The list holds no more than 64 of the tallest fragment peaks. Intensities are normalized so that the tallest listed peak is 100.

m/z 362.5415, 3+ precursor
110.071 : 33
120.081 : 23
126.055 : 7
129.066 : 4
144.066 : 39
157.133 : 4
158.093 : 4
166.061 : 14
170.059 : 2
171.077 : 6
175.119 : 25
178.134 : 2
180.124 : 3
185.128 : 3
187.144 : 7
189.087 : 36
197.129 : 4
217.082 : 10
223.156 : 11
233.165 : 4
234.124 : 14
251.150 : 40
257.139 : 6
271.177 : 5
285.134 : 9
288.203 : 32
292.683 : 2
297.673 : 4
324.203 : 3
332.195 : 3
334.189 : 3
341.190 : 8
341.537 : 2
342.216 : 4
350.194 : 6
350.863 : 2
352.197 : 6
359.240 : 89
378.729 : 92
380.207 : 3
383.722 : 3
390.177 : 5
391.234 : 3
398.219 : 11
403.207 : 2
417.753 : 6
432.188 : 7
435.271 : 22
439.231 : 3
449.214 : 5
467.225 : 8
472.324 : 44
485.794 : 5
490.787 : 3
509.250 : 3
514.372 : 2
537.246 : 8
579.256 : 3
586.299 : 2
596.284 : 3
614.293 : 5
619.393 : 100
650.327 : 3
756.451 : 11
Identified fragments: 175.119 is y1+, 288.203 is y2+, 359.240 is y3+, 180.124 is y3++, 472.324 is y4+, 619.393 is y5+, 756.451 is y6+, 378.729 is y6++, 435.271 is y7++, 485.794 is y8++, 217.082 is b2+, 467.225 is b4+, 614.293 is b5+, 158.093 is y1-NH3+, 271.177 is y2-NH3+, 342.216 is y3-NH3+, 449.214 is b4-H2O+, 596.284 is b5-H2O+, 189.087 is a2+, 439.231 is a4+, 586.299 is a5+, 157.133 is internal LA-CO, 185.128 is internal LA, 223.156 is internal LH-CO, 251.150 is internal LH, 257.139 is internal HF-CO, 285.134 is internal HF, 332.195 is internal FLA, 334.189 is internal TLH-H2O, 352.197 is internal TLH, 398.219 is internal LHF, 110.071 is Imm-H, 120.081 is Imm-F
Best match: DTLHFLALR
Confidence: firm
Error: -0.2 ppm

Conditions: Precursor fragmentation: HCD. No biological sample was used; the peptides were synthesised.